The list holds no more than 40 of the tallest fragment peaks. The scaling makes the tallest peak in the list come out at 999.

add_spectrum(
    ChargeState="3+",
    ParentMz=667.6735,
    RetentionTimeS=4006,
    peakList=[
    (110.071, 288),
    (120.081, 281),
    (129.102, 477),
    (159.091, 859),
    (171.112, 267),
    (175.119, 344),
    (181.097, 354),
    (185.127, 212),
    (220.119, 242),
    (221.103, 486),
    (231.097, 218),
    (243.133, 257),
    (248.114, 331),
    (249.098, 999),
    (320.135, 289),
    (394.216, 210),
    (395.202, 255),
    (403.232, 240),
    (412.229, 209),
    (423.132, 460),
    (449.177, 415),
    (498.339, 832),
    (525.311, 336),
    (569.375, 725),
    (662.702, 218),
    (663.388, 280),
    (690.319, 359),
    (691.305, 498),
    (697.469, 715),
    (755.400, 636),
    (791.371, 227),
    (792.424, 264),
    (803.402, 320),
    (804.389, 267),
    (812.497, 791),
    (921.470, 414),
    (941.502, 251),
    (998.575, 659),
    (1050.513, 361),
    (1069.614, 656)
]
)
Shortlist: {"LGVC(+57.02)FDVPTASVTEIQEK(+8.01)": "fairly confident"}
PTMs: carbamidomethylation on C4 and a heavy SILAC label on K18; Bond coverage: 6 of 17; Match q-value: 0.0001
Peaks accounted for:
* 412.229 = y3
* 525.311 = y4
* 755.400 = y6
* 941.502 = y8
* 171.112 = b2
* 791.371 = b7
* 394.216 = y3-H2O
* 395.202 = y3-NH3
* 120.081 = immonium F

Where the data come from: The sample comes from Homo sapiens. Recorded for this sample: strain: HEK293T; material: nuclear extract pull-down; extract: mononucleosome pull-down, in-gel digest; bait: H2AK119ub1 mononucleosome and unmodified H2A mononucleosome mixed. The protein sample was treated with trypsin for digestion. Fragmentation by HCD; spectra measured on Q Exactive.